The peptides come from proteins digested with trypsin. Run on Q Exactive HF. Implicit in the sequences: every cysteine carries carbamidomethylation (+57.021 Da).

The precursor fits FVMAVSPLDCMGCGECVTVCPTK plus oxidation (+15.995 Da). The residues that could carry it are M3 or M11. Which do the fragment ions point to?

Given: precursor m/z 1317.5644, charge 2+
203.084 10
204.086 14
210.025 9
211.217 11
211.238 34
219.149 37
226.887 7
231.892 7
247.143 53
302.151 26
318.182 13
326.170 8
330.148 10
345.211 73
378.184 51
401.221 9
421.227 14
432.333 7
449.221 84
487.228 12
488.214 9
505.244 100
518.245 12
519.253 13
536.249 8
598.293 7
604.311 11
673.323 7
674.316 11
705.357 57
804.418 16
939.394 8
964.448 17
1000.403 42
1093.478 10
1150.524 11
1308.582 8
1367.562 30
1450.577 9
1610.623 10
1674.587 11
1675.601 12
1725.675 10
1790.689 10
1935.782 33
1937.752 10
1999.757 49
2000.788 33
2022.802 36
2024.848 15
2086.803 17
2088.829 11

ion(s): b3 at 378.184, b4 at 449.221 and y17++ at 1000.403 | fits: M11 | does not fit: M3. The site of modification is M11; the peptide is FVMAVSPLDCM[Oxidation]GCGECVTVCPTK.

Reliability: 0.99
Annotation:
345.211,y3
505.244,y4
604.311,y5
705.357,y6
804.418,y7
964.448,y8
1150.524,y10
1367.562,y12
1000.403,y17++
2086.803,y18
1093.478,y19++
247.143,b2
378.184,b3
449.221,b4
487.228,y4-H2O
488.214,y4-NH3
219.149,a2
421.227,a4
1308.582,precursor-H2O++
203.084,internal MA
302.151,internal VMA
326.170,internal PLD
401.221,internal VMAV